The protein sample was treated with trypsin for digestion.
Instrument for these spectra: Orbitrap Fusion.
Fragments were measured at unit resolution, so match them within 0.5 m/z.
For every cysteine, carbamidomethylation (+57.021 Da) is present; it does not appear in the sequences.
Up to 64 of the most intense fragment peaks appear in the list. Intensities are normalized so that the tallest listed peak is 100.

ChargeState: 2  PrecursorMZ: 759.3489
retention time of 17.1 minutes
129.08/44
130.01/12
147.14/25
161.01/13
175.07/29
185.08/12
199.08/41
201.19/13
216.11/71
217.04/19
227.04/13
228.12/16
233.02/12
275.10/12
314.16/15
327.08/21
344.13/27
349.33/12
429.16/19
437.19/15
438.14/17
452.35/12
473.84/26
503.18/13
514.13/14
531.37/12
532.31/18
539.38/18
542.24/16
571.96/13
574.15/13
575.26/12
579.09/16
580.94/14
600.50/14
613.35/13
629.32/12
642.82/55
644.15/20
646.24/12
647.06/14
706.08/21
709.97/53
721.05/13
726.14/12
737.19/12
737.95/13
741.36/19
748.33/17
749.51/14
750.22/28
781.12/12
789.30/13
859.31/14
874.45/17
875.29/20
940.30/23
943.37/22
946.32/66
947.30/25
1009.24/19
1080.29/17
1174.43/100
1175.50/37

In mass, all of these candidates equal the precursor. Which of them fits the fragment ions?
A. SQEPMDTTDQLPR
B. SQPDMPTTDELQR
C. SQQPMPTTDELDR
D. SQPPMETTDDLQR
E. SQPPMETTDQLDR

Which one? C, SQQPMPTTDELDR. The counts of b and y ions that match are 3 for A, 2 for B, 11 for C, 4 for D and 4 for E.

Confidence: very high, 99%
Fragment matches:
ion	m/z
y1+	175.07
y4+	532.31
y5+	647.06
y6+	748.33
y8+	946.32
y8++	473.84
y9++	539.38
y10+	1174.43
b2+	216.11
b3+	344.13
y4-H2O+	514.13
y5-H2O+	629.32
y11-H2O++	642.82
b2-NH3+	199.08
b3-NH3+	327.08
parent-H2O++	750.22
y8+ isotope	947.30
y10+ isotope	1175.50